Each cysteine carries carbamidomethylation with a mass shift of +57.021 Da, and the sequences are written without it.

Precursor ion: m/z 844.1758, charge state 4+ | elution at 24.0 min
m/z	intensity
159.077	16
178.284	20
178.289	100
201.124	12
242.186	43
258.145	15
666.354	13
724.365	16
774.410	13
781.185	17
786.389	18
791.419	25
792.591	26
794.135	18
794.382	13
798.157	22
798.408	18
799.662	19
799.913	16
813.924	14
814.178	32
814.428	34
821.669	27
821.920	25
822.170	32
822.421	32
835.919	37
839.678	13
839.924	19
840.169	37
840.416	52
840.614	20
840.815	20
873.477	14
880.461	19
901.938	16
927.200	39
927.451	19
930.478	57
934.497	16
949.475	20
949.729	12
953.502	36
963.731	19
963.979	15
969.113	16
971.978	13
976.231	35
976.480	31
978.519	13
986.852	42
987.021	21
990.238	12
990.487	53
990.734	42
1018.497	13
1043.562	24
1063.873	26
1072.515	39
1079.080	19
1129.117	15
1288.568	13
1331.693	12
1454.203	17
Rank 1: DANDTGSTEVQVALLTAQIN[Deamidated]HLQGHFAEHKK - 0.40 or DANDTGSTEVQVALLTAQ[Deamidated]INHLQGHFAEHKK - 0.15 or something else - 0.45
The site of the modification is ambiguous.
Fragment ions for the first candidate:
ion	m/z
a2	159.077
y11^2+	666.354
y14-NH3^2+	835.919
prec-H2O^4+	839.678
prec-NH3^4+	839.924
prec-NH3^4+ M+1	840.169
prec-NH3^4+ M+2	840.416
y16^2+	930.478
y8	953.502
y27^3+	986.852
y17^2+	987.021
y18^2+	1043.562
y19^2+	1079.080
b13	1288.568
y11	1331.693

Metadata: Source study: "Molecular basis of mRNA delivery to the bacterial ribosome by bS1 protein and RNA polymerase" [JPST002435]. The material is from Escherichia coli. Conditions of this sample: fraction: peptide SEC fraction 6. Enzyme used for proteolysis: trypsin. Acquired on Orbitrap Fusion Lumos with HCD.